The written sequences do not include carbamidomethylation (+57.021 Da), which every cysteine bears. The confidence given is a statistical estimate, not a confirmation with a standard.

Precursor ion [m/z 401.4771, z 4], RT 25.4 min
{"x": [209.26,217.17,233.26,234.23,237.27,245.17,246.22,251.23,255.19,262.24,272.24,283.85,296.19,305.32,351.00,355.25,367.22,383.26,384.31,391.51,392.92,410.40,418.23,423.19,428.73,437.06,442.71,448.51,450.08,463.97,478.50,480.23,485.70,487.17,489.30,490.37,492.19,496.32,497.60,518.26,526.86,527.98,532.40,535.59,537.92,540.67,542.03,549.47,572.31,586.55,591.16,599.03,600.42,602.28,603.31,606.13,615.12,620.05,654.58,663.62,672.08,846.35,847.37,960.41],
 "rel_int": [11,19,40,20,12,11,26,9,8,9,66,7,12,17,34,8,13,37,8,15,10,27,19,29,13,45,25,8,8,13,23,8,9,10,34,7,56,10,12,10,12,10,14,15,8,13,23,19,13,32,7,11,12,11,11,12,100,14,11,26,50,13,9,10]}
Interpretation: LFNGPVRGEHLHVK
Reliability: 0.50
Competing matches: LFNGPVRGEHIHVK 0.50
The sequence fits with Ile and with Leu.
Peaks accounted for (first sequence):
615.12: y11^2
672.08: y12^2
233.26: a2
383.26: y3
586.55: y10^2
410.40: y7^2 or y11^3
246.22: y2
391.51: y10^3
496.32: y4
392.92: b7^2
485.70: b9^2
537.92: y9^2
384.31: y3 iso1
448.51: y12^3

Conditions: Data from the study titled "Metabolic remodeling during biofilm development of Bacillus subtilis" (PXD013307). The sample comes from Bacillus subtilis subsp. subtilis NCIB 3610 = ATCC 6051 = DSM 10. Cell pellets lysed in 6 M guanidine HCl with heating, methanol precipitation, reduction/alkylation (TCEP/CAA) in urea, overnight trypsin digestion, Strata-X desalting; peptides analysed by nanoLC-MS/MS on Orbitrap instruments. Sample details: strain: NCIB 3610; material: pellicle biofilm cells; time: 32 h. The proteins were cleaved with trypsin. Method used for fragmentation: HCD. MS2 resolution: low (0.5 m/z tolerance).